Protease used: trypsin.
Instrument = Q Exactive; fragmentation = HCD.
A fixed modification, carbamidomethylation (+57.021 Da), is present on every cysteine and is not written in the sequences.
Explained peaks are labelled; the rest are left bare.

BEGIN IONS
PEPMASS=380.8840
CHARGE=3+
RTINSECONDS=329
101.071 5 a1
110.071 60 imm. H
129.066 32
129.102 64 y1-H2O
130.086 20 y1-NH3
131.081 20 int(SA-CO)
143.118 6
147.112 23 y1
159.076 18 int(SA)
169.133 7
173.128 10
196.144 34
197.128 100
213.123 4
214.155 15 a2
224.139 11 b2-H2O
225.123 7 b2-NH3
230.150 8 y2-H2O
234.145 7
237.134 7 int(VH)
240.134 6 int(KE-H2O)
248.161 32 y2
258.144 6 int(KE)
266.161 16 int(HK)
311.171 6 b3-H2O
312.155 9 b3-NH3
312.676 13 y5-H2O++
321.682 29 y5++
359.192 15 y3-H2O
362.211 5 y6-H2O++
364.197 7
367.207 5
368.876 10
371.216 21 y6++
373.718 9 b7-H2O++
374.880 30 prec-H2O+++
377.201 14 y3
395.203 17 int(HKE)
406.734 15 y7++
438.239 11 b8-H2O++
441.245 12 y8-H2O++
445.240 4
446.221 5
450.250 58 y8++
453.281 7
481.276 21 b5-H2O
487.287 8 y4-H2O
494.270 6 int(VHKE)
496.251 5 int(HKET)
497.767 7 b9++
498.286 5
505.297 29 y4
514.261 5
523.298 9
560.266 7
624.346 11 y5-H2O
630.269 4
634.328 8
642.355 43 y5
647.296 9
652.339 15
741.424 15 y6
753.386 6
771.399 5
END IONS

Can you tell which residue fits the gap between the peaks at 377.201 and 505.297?
The separation is 128.096, consistent with lysine (K) at residue mass 128.095.

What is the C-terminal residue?
K (lysine).

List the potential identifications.
QISAVHKETK, firm, 99%

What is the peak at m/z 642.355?
The ion at m/z 642.355 is y5, corresponding to the last 5 residues (HKETK), charge 1+.